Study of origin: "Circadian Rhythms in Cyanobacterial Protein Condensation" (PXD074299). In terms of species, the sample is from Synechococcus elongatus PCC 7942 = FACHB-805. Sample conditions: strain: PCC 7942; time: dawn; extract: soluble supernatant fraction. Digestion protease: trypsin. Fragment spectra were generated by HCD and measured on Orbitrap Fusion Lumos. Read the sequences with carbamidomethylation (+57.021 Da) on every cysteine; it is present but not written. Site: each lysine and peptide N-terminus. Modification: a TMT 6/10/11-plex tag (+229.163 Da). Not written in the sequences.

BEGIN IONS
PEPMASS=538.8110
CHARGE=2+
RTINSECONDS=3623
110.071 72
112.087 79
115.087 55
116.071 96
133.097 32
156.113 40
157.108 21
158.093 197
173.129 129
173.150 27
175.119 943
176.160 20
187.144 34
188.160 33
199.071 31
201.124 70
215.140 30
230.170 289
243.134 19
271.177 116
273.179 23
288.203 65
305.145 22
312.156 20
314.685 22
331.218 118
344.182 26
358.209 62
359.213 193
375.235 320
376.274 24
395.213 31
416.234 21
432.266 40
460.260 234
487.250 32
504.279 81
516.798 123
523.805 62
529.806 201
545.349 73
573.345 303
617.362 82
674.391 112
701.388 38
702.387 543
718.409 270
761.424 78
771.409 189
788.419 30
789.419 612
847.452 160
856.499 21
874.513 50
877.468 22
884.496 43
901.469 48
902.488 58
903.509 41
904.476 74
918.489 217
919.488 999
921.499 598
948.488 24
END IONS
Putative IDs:
  ETIESIR (confident)
Monoisotopic mass: 1075.6076 Da
Explained intensity: 65%
Bond coverage: 6 of 6
Neutral mass: 1075.607 Da
Residues the ladder does not order: none
Peaks accounted for: {"112.087": "Imm-R-NH3", "157.108": "y1-H2O", "158.093": "y1-NH3", "173.129": "internal-SI-CO", "175.119": "y1", "187.144": "internal-TI-CO", "201.124": "internal-SI", "215.140": "internal-TI", "230.170": "cleaved tag", "243.134": "internal-IE", "271.177": "y2-NH3", "288.203": "y2", "331.218": "a1", "344.182": "internal-TIE", "358.209": "y3-NH3", "359.213": "b1", "375.235": "y3", "432.266": "a2", "460.260": "b2", "487.250": "y4-NH3", "504.279": "y4", "529.806": "parent-H2O²⁺", "545.349": "a3", "573.345": "b3", "617.362": "y5", "674.391": "a4", "701.388": "y6-NH3", "702.387": "b4", "718.409": "y6", "761.424": "a5", "771.409": "b5-H2O", "789.419": "b5", "884.496": "b6-H2O"}